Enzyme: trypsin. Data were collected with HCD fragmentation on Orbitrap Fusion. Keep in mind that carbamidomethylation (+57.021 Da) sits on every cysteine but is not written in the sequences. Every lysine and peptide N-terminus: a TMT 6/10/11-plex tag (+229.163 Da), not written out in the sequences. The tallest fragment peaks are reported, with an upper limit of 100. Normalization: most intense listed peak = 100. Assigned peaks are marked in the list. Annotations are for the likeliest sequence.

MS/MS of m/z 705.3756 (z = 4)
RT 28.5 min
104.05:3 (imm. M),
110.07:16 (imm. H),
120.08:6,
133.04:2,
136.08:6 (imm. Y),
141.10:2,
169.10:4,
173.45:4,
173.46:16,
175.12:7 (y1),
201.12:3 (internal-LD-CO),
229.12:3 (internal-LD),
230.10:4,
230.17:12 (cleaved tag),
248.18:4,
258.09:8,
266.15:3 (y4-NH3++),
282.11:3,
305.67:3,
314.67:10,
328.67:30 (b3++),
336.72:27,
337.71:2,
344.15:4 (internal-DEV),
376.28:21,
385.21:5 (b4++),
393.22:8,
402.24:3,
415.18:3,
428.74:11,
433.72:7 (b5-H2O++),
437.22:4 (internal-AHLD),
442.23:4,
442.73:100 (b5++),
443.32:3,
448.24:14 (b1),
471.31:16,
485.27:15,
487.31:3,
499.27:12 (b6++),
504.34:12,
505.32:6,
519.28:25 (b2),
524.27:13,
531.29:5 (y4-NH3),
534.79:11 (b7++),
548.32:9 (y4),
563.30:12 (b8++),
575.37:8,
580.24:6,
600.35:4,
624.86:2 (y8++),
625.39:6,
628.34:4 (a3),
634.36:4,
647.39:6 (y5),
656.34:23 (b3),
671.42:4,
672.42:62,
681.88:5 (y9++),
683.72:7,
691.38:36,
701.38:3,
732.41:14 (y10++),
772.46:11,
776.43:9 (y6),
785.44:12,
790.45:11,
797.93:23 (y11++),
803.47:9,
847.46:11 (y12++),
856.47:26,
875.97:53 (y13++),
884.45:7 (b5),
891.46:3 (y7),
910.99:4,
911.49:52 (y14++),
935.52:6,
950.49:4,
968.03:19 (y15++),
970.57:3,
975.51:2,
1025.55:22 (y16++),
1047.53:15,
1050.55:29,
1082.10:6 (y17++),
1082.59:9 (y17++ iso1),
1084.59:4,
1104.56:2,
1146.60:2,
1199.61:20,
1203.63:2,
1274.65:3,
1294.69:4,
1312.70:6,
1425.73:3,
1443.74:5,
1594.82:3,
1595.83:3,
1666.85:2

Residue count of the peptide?
Length: 20 residues.

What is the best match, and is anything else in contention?
W(+31.99)AHLDIAGVMTNKDEVPYLR (prob. 90%)

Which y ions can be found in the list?
y1, y4, y5, y6, y7, y8, y9, y10, y11, y12, y13, y14, y15, y16 and y17.

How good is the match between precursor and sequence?
m/z calculated: 705.3795. Resulting error: -5.5 ppm.